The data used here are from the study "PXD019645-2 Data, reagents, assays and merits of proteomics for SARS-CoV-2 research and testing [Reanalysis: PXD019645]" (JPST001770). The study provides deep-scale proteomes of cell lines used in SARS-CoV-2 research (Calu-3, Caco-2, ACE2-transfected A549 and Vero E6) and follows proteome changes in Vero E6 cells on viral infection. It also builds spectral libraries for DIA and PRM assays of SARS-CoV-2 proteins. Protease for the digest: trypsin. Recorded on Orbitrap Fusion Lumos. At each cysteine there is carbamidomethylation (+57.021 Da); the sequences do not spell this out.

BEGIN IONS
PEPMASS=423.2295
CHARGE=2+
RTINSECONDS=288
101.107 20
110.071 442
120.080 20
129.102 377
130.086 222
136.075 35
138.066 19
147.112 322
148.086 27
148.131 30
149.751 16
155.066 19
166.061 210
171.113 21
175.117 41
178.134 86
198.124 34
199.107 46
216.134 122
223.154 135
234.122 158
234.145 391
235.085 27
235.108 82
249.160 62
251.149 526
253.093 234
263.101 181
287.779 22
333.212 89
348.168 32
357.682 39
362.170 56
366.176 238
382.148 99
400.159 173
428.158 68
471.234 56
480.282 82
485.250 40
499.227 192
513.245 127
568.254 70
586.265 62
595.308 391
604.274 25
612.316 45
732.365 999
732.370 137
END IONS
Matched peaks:
y1 147.112
y2 234.145
y3 333.212
y4 480.282
y5 595.308
y6 732.370
b2 251.149
b3 366.176
b4 513.245
b5 612.316
y1-H2O 129.102
y1-NH3 130.086
y2-H2O 216.134
y6-H2O++ 357.682
b3-H2O 348.168
a2 223.154
a4 485.250
internal DF-CO 235.108
internal HD 253.093
internal DF 263.101
internal DFV 362.170
internal HDF 400.159
internal HDFV 499.227
imm. K 101.107
imm. H 110.071
imm. F 120.080
Call: LHDFVSK, 99%
Calculated monoisotopic mass: 844.4443 Da
Error: +0.2 ppm
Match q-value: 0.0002